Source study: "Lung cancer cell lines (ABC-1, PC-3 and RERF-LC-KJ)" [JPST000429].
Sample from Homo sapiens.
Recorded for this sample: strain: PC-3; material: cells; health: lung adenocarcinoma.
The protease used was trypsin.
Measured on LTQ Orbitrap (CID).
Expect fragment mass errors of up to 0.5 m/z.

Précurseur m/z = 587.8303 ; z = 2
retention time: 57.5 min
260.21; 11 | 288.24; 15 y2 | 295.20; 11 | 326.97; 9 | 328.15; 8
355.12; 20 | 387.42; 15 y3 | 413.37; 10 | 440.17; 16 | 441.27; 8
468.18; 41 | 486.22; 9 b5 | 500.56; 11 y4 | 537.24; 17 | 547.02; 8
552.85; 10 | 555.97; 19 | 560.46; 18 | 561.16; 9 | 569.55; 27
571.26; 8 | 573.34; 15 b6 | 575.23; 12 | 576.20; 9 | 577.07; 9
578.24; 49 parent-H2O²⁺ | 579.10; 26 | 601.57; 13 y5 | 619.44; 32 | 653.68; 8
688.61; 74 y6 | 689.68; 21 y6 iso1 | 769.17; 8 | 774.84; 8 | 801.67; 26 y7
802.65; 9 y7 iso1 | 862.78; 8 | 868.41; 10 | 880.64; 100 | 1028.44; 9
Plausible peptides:
  EDGAISTIVLR via the M+1 peak (highly likely)
  M(ox)M(ox)PTPVILLK (less likely)
Different peptides fit this precursor.
PTMs: none; Chemical formula: C50H88N14O18; Theoretical neutral mass: 1172.6401 Da; Matched intensity: 35%; Measured neutral mass: 1173.646 Da (M+1 peak); Order not fixed by the main ion series: E1-A4, L10-R11